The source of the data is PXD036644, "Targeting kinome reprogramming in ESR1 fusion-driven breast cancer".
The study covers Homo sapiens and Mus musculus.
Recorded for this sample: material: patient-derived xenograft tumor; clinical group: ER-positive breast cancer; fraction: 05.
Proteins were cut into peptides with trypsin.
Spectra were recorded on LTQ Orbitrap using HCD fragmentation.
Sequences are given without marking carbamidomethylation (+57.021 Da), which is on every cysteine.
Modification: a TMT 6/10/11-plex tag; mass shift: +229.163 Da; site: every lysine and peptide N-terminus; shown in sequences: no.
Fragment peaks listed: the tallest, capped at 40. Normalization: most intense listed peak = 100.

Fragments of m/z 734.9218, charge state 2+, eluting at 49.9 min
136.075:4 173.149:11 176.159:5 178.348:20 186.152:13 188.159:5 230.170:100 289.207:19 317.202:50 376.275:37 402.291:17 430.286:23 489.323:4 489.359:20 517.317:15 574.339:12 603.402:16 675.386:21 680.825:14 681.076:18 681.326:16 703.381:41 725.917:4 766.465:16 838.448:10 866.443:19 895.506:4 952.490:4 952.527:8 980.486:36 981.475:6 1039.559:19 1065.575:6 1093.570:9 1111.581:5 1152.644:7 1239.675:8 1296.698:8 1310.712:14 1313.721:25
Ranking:
1. SISGEYNLK (99%)
Formula: C60[13C]8H111N13[15N]2O20
Precursor mass error: -3.3 ppm
Matched intensity: 76%
Precursor neutral mass: 1467.829 Da
Specificity: one end was not made by the enzyme
Order taken from the database: none
Peak identities:
y1 +K: 376.275
y2 +L: 489.359
y3 +N: 603.402
y4 +Y: 766.465
y5 +E: 895.506
y6 +G: 952.527
y7 +S: 1039.559
y8 +I: 1152.644
b1 +S: 317.202
b2 +I: 430.286
b3 +S: 517.317
b4 +G: 574.339
b5 +E: 703.381
b6 +Y: 866.443
b7 +N: 980.486
b8 +L: 1093.570
a1: 289.207
a2: 402.291
a3: 489.323
a5: 675.386
a6: 838.448
a7: 952.490
a8: 1065.575
precursor-H2O++: 725.917
imm. Y: 136.075
intact tag: 230.170